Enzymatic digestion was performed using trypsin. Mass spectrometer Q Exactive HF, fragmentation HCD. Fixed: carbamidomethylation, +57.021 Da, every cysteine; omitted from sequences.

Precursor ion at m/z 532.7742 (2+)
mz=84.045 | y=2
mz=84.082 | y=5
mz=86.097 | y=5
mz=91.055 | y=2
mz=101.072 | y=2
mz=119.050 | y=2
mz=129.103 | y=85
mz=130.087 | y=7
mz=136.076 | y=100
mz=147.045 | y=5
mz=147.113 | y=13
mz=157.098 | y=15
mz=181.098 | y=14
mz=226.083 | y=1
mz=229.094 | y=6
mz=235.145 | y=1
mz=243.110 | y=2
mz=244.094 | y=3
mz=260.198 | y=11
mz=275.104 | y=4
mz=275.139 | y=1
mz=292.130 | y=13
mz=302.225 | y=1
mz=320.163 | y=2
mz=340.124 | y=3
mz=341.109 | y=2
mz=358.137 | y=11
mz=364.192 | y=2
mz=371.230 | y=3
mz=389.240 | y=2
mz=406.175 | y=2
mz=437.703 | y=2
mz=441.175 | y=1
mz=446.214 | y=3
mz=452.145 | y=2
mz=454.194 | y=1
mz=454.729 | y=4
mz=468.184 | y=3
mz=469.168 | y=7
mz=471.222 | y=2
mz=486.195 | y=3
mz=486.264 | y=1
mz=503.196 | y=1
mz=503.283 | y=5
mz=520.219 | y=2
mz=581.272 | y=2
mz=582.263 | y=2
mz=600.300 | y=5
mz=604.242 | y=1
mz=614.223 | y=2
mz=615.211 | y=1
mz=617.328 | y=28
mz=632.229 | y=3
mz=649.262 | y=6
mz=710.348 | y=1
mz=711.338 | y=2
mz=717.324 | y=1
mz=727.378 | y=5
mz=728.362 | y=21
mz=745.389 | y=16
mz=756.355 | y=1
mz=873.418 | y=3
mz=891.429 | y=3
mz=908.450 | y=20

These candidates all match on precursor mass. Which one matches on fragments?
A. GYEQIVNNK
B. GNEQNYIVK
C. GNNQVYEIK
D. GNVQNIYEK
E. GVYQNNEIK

E, GVYQNNEIK. Matched ions (b and y): 1 for A, 1 for B, 3 for C, 1 for D and 10 for E.

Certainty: 0.99
Fragment ions: immonium Y (136.076); a2 (129.103); y5 (617.328); y6-NH3 (728.362); y7 (908.450); y6 (745.389); b2 (157.098); y1 (147.113); int(YQ) (292.130); y2 (260.198); int(NNE) (358.137); y1-NH3 (130.087); int(NN) (229.094); immonium L/I (86.097); y4 (503.283); y6-H2O (727.378); y5-NH3 (600.300); immonium K-NH3 (84.082); y7++ (454.729); int(NNE-H2O) (340.124); y3-H2O (371.230); int(QNNE) (486.195); y7-NH3++ (446.214); y7-NH3 (891.429); int(NE) (244.094); immonium Q (101.072); int(NNEI) (471.222); y6-H2O++ (364.192); y3 (389.240); immonium E-H2O (84.045); int(YQNN) (520.219); b3 (320.163); int(YQN) (406.175); int(QN) (243.110); int(NE-H2O) (226.083)